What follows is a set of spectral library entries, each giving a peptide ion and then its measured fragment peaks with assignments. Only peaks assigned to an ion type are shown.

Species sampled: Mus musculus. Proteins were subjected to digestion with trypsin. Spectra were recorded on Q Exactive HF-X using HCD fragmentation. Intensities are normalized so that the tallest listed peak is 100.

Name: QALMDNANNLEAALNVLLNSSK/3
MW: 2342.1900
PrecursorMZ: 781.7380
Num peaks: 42
172.108 10 a2
186.124 9 internal-NV-28
200.103 18 b2
200.138 12 internal-NL-28
214.119 10 internal-NV
228.134 25 internal-NL
229.094 12 internal-NN
234.145 11 y2
243.133 12 internal-LE
296.161 16 b3-17
313.187 26 b3
321.177 22 y3
327.203 14 internal-LNV
418.192 13 y4-17
427.204 11 b4-17
435.220 55 y4
444.226 13 b4
541.244 9 b5-18
548.304 60 y5
559.260 11 b5
656.277 12 b6-17
661.389 92 y6
673.291 14 b6
726.323 10 b7-18
727.308 29 b7-17
744.335 14 b7
760.457 39 y7
841.348 13 b8-17
857.478 13 y8-17
874.500 100 y8
954.408 17 b9-18
955.392 36 b9-17
972.414 46 b9
987.586 60 y9
1058.624 49 y10
1068.475 20 b10-17
1085.508 10 b10
1112.636 13 y11-17
1129.657 65 y11
1241.673 13 y12-17
1258.703 56 y12
1356.608 9 b13
Match confidence: 99%